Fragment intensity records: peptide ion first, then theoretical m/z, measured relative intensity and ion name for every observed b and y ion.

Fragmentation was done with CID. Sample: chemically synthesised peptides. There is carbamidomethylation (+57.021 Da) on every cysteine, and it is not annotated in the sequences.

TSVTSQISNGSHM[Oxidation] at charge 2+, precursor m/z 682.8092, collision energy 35
648.241,100 [y6]; 761.325,41 [y7]; 588.769,30 [y11(2+)]; 717.378,27 [b7]; 561.209,26 [y5]; 447.166,22 [y4]; 889.383,18 [y8]; 604.294,12 [b6]
476.235,9 [b5]; 804.410,9 [b8]; 303.112,8 [y2]; 390.144,6 [y3]; 918.453,6 [b9]; 1176.531,5 [y11]; 975.474,4 [b10]; 381.166,3 [y7(2+)]
600.286,3 [b12(2+)]; 632.285,3 [y12(2+)]; 976.415,3 [y9]; 1062.506,3 [b11]; 1199.565,3 [b12]; 539.235,2 [y10(2+)]; 288.155,1 [b3]

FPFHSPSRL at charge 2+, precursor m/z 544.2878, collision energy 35
559.320,100 [y5]; 470.754,97 [y8(2+)]; 478.741,72 [b8(2+)]; 696.379,69 [y6]; 472.288,62 [y4]; 422.227,50 [y7(2+)]; 348.693,46 [y6(2+)]; 843.447,43 [y7]
529.256,37 [b4]; 245.128,20 [b2]; 392.197,16 [b3]; 616.288,13 [b5]; 375.235,4 [y3]; 940.500,4 [y8]; 288.203,3 [y2]; 357.174,3 [b6(2+)]
400.690,3 [b7(2+)]; 956.474,3 [b8]; 713.341,1 [b6]

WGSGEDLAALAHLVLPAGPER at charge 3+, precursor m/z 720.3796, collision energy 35
626.326,100 [y6]; 958.515,75 [y19(2+)]; 710.865,62 [b14(2+)]; 987.026,55 [y20(2+)]; 821.967,39 [y16(2+)]; 707.912,36 [y14(2+)]; 914.999,35 [y18(2+)]; 767.407,34 [b15(2+)]
764.454,32 [y15(2+)]; 838.478,28 [y8]; 739.410,22 [y7]; 661.330,17 [b13(2+)]; 544.814,16 [y10(2+)]; 580.333,14 [y11(2+)]; 458.236,13 [y4]; 604.788,13 [b12(2+)]
632.231,12 [b6]; 887.389,11 [b9]; 529.273,10 [y5]; 636.875,10 [y12(2+)]; 951.562,10 [y9]; 331.140,9 [b3]; 816.352,9 [b8]; 745.315,8 [b7]
313.666,7 [y6(2+)]; 886.489,7 [y17(2+)]; 1071.510,7 [b11]; 370.208,6 [y7(2+)]; 244.108,5 [b2]; 476.285,5 [y9(2+)]; 1159.658,5 [y11]; 517.204,4 [b5]
815.933,3 [b16(2+)]; 851.452,3 [b17(2+)]; 388.162,2 [b4]; 1000.473,2 [b10]; 1420.722,2 [b14]; 1533.806,2 [b15]; 419.743,1 [y8(2+)]

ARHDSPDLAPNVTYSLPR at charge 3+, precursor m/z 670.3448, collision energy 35
523.785,100 [y9(2+)]; 482.236,99 [b9(2+)]; 963.464,81 [b9]; 1046.563,46 [y9]; 637.318,43 [b12(2+)]; 736.399,35 [y6]; 446.717,29 [b8(2+)]; 635.351,20 [y5]
472.288,13 [y4]; 687.842,13 [b13(2+)]; 559.304,12 [y10(2+)]; 869.431,11 [b16(2+)]; 812.889,10 [b15(2+)]; 892.427,10 [b8]; 769.373,9 [b14(2+)]; 835.467,9 [y7]
390.175,8 [b7(2+)]; 272.172,7 [y2]; 385.256,6 [y3]; 567.263,6 [b5]; 721.886,6 [y13(2+)]; 587.784,5 [b11(2+)]; 779.343,5 [b7]; 949.510,5 [y8]
480.231,4 [b4]; 530.762,4 [b10(2+)]; 765.402,3 [y14(2+)]; 1117.600,3 [y10]; 615.846,2 [y11(2+)]; 917.958,1 [b17(2+)]

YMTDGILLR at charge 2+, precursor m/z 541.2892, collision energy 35
787.467,100 [y7]; 295.111,23 [b2]; 401.287,14 [y3]; 686.420,12 [y6]; 571.393,10 [y5]; 396.159,7 [b3]; 511.186,7 [b4]; 681.291,7 [b6]
288.203,4 [y2]; 794.375,4 [b7]; 907.459,4 [b8]; 175.119,3 [y1]; 514.371,3 [y4]; 918.508,3 [y8]

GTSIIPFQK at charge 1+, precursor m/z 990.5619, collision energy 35
519.293,100 [y4]; 632.377,9 [y5]; 832.493,4 [y7]; 844.456,4 [b8]; 422.240,3 [y3]; 745.461,3 [y6]; 472.277,1 [b5]; 716.398,1 [b7]

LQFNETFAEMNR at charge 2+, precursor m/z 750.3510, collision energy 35
1258.552,100 [y10]; 868.398,54 [y7]; 620.282,48 [y5]; 767.350,38 [y6]; 733.352,36 [b6]; 549.245,33 [y4]; 1111.484,30 [y9]; 420.202,25 [y3]
997.441,20 [y8]; 242.150,17 [b2]; 632.304,16 [b5]; 629.780,15 [y10(2+)]; 1080.500,11 [b9]; 880.420,10 [b7]; 951.457,10 [b8]; 389.218,8 [b3]
693.809,8 [y11(2+)]; 289.162,7 [y2]; 1211.540,7 [b10]; 503.261,5 [b4]; 1325.583,3 [b11]